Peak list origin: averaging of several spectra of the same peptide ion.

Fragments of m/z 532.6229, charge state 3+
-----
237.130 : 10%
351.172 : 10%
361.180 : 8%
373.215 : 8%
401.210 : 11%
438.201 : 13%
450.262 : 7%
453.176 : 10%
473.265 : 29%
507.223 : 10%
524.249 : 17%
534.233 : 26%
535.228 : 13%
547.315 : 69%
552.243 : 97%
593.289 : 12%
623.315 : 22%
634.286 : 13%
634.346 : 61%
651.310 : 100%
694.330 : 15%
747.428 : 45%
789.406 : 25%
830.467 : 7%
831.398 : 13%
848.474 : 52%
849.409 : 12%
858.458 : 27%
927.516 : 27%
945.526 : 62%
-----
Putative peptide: VHNSNVPTLSPGFVK (0.99)
Theoretical neutral mass: 1594.8467 Da | Intensity explained: 89% | Bonds covered: 10 of 14 | Residues whose order the peaks leave open: V1-H2, G12-K15
Peak annotations:
- 450.262: y4
- 547.315: y5
- 634.346: y6
- 747.428: y7
- 848.474: y8
- 945.526: y9
- 473.265: y9++
- 237.130: b2
- 351.172: b3
- 438.201: b4
- 552.243: b5
- 651.310: b6
- 849.409: b8
- 830.467: y8-H2O
- 927.516: y9-H2O
- 534.233: b5-H2O
- 634.286: b6-NH3
- 831.398: b8-H2O
- 593.289: b12-H2O++
- 524.249: a5
- 623.315: a6
- 401.210: int. PGFV
- 453.176: int. HNSN
- 535.228: b5-H2O iso1

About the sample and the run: The sample was taken from Zea mays. Fragmented by CID.